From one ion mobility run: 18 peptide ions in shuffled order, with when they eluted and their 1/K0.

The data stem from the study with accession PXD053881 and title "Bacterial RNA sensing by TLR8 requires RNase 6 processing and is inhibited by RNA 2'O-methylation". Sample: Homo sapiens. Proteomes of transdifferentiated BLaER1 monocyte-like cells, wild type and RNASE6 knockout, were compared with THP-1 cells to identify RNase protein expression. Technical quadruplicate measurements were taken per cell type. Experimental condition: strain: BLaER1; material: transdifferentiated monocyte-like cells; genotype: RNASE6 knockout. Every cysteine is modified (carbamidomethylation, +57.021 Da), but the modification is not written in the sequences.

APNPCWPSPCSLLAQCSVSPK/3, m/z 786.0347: 77.3 min, 1/K0 0.964
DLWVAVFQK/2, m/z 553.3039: 80.1 min, 1/K0 0.867
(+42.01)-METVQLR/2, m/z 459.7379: 51.9 min, 1/K0 0.799
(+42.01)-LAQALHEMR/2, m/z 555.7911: 35.5 min, 1/K0 0.906
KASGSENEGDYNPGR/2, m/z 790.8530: 6.7 min, 1/K0 0.982
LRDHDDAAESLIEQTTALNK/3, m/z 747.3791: 56.8 min, 1/K0 0.900
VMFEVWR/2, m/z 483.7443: 64.7 min, 1/K0 0.797
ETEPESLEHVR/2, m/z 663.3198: 17.9 min, 1/K0 0.947
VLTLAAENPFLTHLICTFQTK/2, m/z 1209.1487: 90.6 min, 1/K0 1.359
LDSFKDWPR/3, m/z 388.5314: 40.3 min, 1/K0 0.694
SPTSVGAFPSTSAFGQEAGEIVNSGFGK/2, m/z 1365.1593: 84.5 min, 1/K0 1.344
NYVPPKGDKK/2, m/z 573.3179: 5.8 min, 1/K0 0.882
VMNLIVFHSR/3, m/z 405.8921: 52.9 min, 1/K0 0.750
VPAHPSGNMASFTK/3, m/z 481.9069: 21.7 min, 1/K0 0.751
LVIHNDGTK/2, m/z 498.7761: 7.1 min, 1/K0 0.834
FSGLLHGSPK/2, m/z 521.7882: 19.3 min, 1/K0 0.868
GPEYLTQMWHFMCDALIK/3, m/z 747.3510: 92.4 min, 1/K0 0.942
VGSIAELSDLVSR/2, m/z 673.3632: 72.7 min, 1/K0 0.955